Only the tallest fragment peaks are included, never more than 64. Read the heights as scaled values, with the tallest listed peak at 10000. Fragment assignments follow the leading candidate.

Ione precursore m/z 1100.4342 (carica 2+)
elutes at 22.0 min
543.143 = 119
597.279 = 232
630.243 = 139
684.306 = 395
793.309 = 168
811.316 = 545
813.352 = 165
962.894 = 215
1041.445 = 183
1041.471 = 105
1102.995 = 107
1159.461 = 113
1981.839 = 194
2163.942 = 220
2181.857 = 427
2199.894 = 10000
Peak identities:
ion	m/z
y5+	597.279
y6+ +S	684.306
y7+ +E	813.352
y10+ +GGN	1041.445
y20++	962.894
y21+ +G	1981.839
b10+	811.316
b13+ +QGY	1159.461
b9-H2O+	630.243
b10-H2O+	793.309
p+	2199.894
Putative IDs: {"SMGGGGSGGYQGYGGNESSYDGR": 0.60}
Neutral mass: 2198.854 Da

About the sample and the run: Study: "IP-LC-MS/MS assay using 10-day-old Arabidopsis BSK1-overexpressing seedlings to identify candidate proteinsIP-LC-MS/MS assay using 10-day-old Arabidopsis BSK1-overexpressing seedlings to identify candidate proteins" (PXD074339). This one is from Arabidopsis thaliana. Recorded for this sample: material: seedlings; time: 10 days; extract: anti-GFP immunoprecipitation. Enzyme: trypsin. Spectra were acquired by CID fragmentation; the instrument was timsTOF Pro.